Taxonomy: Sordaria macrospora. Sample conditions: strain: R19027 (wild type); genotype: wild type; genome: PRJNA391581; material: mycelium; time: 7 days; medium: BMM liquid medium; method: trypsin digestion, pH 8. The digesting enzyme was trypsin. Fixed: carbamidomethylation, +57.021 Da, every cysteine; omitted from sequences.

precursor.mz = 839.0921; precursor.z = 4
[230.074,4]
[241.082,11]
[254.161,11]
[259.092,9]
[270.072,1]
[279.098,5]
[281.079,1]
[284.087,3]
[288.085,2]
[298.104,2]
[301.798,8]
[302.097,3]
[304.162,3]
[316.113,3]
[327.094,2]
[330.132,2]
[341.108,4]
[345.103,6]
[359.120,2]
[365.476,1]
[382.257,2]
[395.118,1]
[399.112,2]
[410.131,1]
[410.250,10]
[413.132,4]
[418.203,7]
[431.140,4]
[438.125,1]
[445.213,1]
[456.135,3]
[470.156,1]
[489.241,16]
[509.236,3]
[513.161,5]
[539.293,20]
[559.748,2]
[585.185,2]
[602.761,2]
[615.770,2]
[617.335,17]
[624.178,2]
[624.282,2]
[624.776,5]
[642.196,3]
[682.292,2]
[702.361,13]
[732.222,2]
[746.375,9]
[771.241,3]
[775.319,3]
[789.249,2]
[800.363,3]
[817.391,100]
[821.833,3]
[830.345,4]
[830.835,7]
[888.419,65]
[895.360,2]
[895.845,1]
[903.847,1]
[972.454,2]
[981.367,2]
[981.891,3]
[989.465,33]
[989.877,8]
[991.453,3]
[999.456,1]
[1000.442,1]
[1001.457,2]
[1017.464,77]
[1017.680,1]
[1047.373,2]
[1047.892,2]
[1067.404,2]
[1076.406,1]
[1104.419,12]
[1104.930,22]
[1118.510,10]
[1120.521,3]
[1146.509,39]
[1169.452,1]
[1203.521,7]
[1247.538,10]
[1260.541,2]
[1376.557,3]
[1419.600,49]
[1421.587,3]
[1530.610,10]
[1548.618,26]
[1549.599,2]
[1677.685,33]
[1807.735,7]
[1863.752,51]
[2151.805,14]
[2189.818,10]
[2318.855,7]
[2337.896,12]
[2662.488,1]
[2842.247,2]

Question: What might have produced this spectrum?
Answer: RPGVEYDAEEGGDDGEEEGDEEGDAEKANER
Reliability: 99%

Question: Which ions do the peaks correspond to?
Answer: y_2 = 304.16; y_3 = 418.20; y_4 = 489.24; y_5 = 617.34; y_6 = 746.38; y_9 = 989.47; y_10 = 1118.51; y_10^2 = 559.75; y_11 = 1247.54; y_11^2 = 624.28; y_13 = 1419.60; y_14 = 1548.62; y_15 = 1677.69; y_17 = 1863.75; y_18^2 = 989.88; y_21^2 = 1104.42; b_2 = 254.16; b_4 = 410.25; b_5 = 539.29; b_6 = 702.36; b_7 = 817.39; b_8 = 888.42; b_9 = 1017.46; b_9^2 = 509.24; b_10 = 1146.51; b_11 = 1203.52; b_12 = 1260.54; y_9-NH3 = 972.45; y_11-NH3^2 = 615.77; y_15-H2O^2 = 830.35; y_15-NH3^2 = 830.84; y_16-NH3^2 = 895.36; y_18-NH3^2 = 981.37; y_20-NH3^2 = 1067.40; y_21-H2O = 2189.82; y_22-H2O = 2318.86; b_7-NH3 = 800.36; b_9-H2O = 999.46; b_9-NH3 = 1000.44; b_15-NH3 = 1530.61; a_4 = 382.26; int(EE-H2O) = 241.08; int(EE) = 259.09; int(YD) = 279.10; int(DGE-H2O) = 284.09; int(GDD) = 288.09; int(DAE-H2O) = 298.10; int(DGE) = 302.10; int(DAE) = 316.11; int(AEE) = 330.13; int(GGDD) = 345.10; int(EGGD) = 359.12; int(DGEE) = 431.14; y_21^2 13C = 1104.93

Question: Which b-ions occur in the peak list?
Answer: b2, b4, b5, b6, b7, b8, b9, b10, b11 and b12.

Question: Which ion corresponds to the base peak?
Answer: The peak at m/z 817.391 is the ion b_7, which here means the first 7 residues (RPGVEYD), charge 1+.